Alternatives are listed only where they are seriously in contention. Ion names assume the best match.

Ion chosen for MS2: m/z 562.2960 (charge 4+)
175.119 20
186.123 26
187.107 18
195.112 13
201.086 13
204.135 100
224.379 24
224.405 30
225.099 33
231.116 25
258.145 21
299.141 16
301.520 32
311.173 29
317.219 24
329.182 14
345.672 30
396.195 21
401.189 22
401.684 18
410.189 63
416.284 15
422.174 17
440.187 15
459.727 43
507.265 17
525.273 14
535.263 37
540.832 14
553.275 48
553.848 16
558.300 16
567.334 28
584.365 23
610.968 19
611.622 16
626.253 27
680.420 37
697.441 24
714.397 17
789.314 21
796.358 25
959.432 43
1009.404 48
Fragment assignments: 204.135 y2; 410.189 b8(2+); 553.275 b6; 459.727 b9(2+); 535.263 b6-H2O; 225.099 b2; 345.672 b7(2+); 186.123 y2-H2O; 317.219 y3; 401.189 b8-H2O(2+); 610.968 b17(3+); 187.107 y2-NH3; 714.397 y13(2+); 507.265 b10-H2O(2+); 422.174 b5-H2O; 416.284 y4; 440.187 b5; 329.182 GASL internal
Putative peptide: HSGASLHEVIKQGQENDVIGK
Match probability: 90%
Chemical formula: C95H156N30O33
Calculated monoisotopic mass: 2245.1451 Da
Error: +4.4 ppm
Explained intensity: 48%
Bond coverage: 9 of 20
Protein: Integration host factor (OGH68_06040, A0ABY6I266)
Neutral mass: 2245.155 Da
Order not fixed by the main ion series: H1-S2, G3-S5, I10-D17, G20-K21

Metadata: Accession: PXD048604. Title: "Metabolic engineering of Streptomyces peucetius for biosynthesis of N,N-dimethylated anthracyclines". Source species: Streptomyces peucetius subsp. caesius. Proteins were proteolysed with trypsin. Peptides were fragmented with HCD and the spectra were recorded on Q Exactive HF.